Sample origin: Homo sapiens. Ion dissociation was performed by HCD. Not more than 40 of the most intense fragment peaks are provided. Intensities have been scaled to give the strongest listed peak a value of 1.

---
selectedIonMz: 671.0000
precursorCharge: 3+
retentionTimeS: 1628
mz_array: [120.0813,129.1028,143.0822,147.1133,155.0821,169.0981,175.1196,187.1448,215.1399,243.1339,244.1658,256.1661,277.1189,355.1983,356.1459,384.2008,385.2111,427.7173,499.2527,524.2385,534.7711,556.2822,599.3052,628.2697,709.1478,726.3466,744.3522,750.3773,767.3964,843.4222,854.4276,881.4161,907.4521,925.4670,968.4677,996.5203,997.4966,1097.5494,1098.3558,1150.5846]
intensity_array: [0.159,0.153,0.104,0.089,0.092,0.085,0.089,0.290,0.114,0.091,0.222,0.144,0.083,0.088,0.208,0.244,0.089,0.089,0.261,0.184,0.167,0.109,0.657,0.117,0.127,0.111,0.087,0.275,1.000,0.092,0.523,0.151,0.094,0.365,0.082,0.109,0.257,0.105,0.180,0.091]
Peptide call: AALENGSTVATAASPAPEEPK, 0.90
Precursor error: -6.2 ppm
Explained intensity: 73%
Backbone bonds with an ion: 13 of 20
Protein: Neurabin-2 (PPP1R9B, Q96SB3)
Protein positions: 327-347
Protein's organism: Homo sapiens
Observed mass: 2009.978 Da
What each peak is:
m/z 129.10: y1-H2O
m/z 143.08: b2
m/z 147.11: y1
m/z 169.10: int PA
m/z 215.14: int LE-CO
m/z 243.13: int LE
m/z 244.17: y2
m/z 256.17: b3
m/z 355.20: y3-H2O
m/z 356.15: int PEE
m/z 384.20: y7^2+
m/z 385.21: b4
m/z 427.72: y8^2+
m/z 499.25: b5
m/z 524.24: int PAPEE
m/z 599.31: y5
m/z 726.35: b8-H2O
m/z 744.35: b8
m/z 767.40: y7
m/z 843.42: b9
m/z 854.43: y8
m/z 907.45: y9-H2O
m/z 925.47: y9
m/z 997.50: b11-H2O
m/z 1097.55: y11
m/z 1150.58: y12-H2O